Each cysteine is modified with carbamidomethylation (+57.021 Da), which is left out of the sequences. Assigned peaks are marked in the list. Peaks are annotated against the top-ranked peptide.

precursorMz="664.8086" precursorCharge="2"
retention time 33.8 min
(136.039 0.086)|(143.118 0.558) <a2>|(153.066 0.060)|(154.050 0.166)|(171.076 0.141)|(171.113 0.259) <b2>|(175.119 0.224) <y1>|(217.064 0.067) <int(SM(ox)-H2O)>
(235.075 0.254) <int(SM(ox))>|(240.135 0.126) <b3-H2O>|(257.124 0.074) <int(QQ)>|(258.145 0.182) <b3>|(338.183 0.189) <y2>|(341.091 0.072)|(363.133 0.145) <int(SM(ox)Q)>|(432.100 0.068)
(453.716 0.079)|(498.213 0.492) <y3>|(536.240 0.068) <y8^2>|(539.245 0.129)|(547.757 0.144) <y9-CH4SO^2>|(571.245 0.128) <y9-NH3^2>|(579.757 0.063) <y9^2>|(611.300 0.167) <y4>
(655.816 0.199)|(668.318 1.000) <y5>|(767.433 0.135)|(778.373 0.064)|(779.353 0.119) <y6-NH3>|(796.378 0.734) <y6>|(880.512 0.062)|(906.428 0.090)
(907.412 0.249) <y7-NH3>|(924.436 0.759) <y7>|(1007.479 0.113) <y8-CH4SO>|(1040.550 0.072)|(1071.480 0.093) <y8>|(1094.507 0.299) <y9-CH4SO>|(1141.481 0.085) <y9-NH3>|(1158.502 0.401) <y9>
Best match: AVSM(ox)QQGLCYR, 0.99
Mods: oxidation on M4; Chemical formula: C54H89N17O18S2; Monoisotopic mass: 1327.6013 Da; Error: +1.0 ppm; Bonds covered: 9 of 10; Source protein: Latent-transforming growth factor beta-binding protein 2 (Ltbp2, O08999); Location: 653-663; Neutral mass: 1327.603 Da; Residues the ladder does not order: A1-V2

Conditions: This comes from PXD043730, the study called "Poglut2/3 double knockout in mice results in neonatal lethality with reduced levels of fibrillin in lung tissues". Source organism: Mus musculus. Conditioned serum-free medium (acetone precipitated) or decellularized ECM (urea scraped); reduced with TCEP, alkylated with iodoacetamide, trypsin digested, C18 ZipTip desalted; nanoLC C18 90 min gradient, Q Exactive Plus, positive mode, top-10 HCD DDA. Proteins were cut into peptides with trypsin. Fragmentation was carried out by HCD.